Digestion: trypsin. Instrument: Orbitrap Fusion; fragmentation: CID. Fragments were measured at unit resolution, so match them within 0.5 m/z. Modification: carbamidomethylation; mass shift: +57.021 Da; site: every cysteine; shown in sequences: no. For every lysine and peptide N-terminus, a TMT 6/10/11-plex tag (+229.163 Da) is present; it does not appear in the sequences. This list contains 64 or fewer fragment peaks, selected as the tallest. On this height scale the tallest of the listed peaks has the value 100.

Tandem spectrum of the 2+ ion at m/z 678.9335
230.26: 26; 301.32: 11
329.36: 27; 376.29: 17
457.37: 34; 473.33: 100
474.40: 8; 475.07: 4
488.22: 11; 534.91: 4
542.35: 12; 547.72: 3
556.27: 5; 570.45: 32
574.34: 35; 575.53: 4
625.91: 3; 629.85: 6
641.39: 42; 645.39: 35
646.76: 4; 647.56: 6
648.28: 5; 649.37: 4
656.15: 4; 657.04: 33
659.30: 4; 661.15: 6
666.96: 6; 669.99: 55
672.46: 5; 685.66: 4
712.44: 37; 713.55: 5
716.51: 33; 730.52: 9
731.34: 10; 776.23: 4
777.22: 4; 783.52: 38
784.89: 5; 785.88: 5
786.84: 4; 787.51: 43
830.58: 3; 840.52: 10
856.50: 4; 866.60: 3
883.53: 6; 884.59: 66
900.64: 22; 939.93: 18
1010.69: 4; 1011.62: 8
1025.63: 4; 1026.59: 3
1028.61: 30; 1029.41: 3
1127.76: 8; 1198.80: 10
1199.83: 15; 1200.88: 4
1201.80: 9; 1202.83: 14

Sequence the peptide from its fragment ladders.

The precursor at m/z 678.9335, charge 2+, has a neutral mass of 1355.852 Da.

We read the y series from the C-terminus, starting from water plus a proton (19.018):
y1 376.29: +357.27 = K(+229.16)
y2 473.33: +97.04 = P
y3 574.34: +101.01 = T
y4 645.39: +71.05 = A
y5 716.51: +71.12 = A
y6 787.51: +71.00 = A
y7 900.64: +113.13 = L/I
y8 1028.61: +127.97 = Q
From the last y ion up to MH+: 328.25 = V with the terminal +229.16

b series from the N-terminal end, starting value H+ (1.007):
b1 329.36: +328.35 = V with the terminal +229.16
b2 457.37: +128.01 = Q
b3 570.45: +113.08 = L/I
b4 641.39: +70.94 = A
b5 712.44: +71.05 = A
b6 783.52: +71.08 = A
b7 884.59: +101.07 = T
From: last b ion; to: whole peptide (MH+ - H2O); difference: 454.26 = possibly K(+229.16) + P

The peptide that matches is VQLAAATPK, with a calculated mass of 1355.854 Da. These steps cannot tell L from I.

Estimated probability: 99%
Fragment assignments:
- y2, 473.33
- b7, 884.59
- precursor-H2O 2+, 669.99
- y6, 787.51
- b4, 641.39
- b6, 783.52
- b5, 712.44
- y4, 645.39
- y3, 574.34
- b2, 457.37
- y5, 716.51
- b3, 570.45
- y8, 1028.61
- b1, 329.36
- y7, 900.64
- y1, 376.29
- a3, 542.35
- a1, 301.32
- y8-NH3, 1011.62
- y2 M+1, 474.40
- y7-NH3, 883.53
- b5 M+1, 713.55
- y3 M+1, 575.53
- y8-H2O, 1010.69
- b7-H2O, 866.60